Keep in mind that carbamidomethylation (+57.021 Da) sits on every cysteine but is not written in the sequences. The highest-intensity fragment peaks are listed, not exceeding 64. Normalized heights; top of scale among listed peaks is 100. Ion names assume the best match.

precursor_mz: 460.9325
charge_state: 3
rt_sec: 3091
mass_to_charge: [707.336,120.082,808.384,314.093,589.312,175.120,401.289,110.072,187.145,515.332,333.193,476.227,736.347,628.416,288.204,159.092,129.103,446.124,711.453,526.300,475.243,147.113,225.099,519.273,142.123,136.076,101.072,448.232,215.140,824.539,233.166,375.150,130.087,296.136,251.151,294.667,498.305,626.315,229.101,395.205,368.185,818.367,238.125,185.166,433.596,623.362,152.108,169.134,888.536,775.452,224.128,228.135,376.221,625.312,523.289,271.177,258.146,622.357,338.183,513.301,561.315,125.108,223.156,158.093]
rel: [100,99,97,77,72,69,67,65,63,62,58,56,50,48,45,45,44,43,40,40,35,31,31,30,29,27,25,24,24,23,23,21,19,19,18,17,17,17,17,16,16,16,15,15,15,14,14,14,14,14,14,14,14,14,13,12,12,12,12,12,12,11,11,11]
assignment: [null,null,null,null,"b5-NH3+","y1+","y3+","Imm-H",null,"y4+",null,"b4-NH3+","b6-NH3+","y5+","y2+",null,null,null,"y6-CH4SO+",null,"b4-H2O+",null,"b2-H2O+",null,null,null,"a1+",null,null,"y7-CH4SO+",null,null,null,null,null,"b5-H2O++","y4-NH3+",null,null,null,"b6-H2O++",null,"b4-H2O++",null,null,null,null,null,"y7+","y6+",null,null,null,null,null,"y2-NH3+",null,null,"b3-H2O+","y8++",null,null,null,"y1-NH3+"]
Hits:
  QNLHLM[Oxidation]LNIIR	very strong
Mods: oxidation on M6; Molecular formula: C60H105N19O16S; Calculated monoisotopic mass: 1379.7707 Da; Precursor mass error: +3.6 ppm; Share of listed intensity explained: 41%; Bond coverage: 8 of 10; From protein: Sacsin (SACS, Q9NZJ4); Residues: 1354-1364; Measured neutral mass: 1379.776 Da

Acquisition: organism=Homo sapiens. Conditions of this sample: strain: HEK293; material: cells; fraction: 13. The digest was prepared with trypsin. MS/MS fragmentation: HCD.